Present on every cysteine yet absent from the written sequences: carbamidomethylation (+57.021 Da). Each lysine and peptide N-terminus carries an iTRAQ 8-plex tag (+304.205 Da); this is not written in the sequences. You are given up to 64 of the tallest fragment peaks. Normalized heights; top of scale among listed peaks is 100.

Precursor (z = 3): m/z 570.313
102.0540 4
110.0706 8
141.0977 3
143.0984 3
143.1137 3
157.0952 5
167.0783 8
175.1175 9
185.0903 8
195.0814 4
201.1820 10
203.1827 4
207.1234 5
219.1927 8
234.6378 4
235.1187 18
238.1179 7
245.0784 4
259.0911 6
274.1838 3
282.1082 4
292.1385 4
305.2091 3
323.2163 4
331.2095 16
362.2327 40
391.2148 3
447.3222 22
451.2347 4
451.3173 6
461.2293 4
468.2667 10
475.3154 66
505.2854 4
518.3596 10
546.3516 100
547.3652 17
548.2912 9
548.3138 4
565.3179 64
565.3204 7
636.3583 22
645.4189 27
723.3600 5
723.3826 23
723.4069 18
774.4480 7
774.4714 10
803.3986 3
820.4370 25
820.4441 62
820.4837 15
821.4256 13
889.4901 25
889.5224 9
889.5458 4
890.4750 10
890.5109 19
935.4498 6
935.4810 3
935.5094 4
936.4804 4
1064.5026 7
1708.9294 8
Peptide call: GLAVEDPSAPHGVR
ID confidence: very high
Mods: only the fixed ones | Formula: C67[13C]7H121N22[15N]O23 | Observed mass: 1707.917 Da
Interpreted peaks: 102.05 is E immonium; 110.07 is H immonium; 157.10 is internal-GV; 175.12 is y1; 185.09 is internal-PS; 207.12 is internal-PH-CO; 234.64 is y4++; 235.12 is internal-PH; 245.08 is internal-ED; 274.18 is y2; 292.14 is internal-PHG; 305.21 is whole tag; 331.21 is y3; 362.23 is b1; 447.32 is a2; 451.23 is y4-NH3; 468.27 is y4; 475.32 is b2; 518.36 is a3; 546.35 is b3; 548.29 is y5-NH3; 565.32 is y5; 636.36 is y6; 645.42 is b4; 723.38 is y7; 774.47 is b5; 820.44 is y8; 889.49 is b6; 935.48 is y9; 1064.50 is y10; 1708.93 is precursor

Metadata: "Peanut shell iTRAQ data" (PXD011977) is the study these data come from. This sample is of Arachis hypogaea origin. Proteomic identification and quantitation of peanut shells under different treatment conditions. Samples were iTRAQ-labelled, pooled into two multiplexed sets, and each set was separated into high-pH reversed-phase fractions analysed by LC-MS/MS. The sample: run type: fraction series; material: shell; extract: high-pH reversed-phase peptide fraction; itraq channels: mixed treatment conditions. Cleavage enzyme: trypsin. MS instrument: TripleTOF 5600.